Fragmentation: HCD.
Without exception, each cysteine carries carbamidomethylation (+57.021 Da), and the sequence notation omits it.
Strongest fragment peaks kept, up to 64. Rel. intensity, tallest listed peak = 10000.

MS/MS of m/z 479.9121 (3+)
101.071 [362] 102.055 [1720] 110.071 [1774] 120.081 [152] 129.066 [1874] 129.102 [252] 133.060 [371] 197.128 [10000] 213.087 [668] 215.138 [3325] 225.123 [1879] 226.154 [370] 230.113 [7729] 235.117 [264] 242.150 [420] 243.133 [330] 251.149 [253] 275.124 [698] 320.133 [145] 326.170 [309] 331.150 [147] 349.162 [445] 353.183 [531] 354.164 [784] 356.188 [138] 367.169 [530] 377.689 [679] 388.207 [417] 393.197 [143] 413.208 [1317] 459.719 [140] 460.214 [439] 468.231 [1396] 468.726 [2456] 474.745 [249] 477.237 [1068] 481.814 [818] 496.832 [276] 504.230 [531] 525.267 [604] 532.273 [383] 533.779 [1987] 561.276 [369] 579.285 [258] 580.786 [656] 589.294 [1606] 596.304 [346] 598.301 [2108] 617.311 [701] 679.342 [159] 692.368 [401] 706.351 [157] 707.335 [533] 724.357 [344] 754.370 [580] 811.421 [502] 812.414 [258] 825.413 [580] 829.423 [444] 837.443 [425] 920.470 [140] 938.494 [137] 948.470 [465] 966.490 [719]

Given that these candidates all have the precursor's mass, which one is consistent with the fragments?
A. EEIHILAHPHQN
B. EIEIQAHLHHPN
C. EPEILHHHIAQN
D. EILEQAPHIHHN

B
For the b and y ions, the match counts are 2 for A, 13 for B, 1 for C and 8 for D.

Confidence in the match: very strong
Fragment ions: 101.071: imm(Q); 102.055: a1; 110.071: imm(H); 133.060: y1; 213.087: y2-NH3; 215.138: a2; 225.123: b2-H2O; 230.113: y2; 235.117: int(HP); 242.150: int(IQ); 243.133: b2; 251.149: int(HL); 275.124: int(HH); 349.162: y3-H2O; 354.164: b3-H2O; 356.188: y9 3+; 367.169: y3; 377.689: y6 2+; 388.207: int(HLH); 413.208: y7 2+; 468.726: y8-NH3 2+; 477.237: y8 2+; 504.230: y4; 525.267: y9-NH3 2+; 533.779: y9 2+; 589.294: y10-H2O 2+; 598.301: y10 2+; 617.311: y5; 754.370: y6; 825.413: y7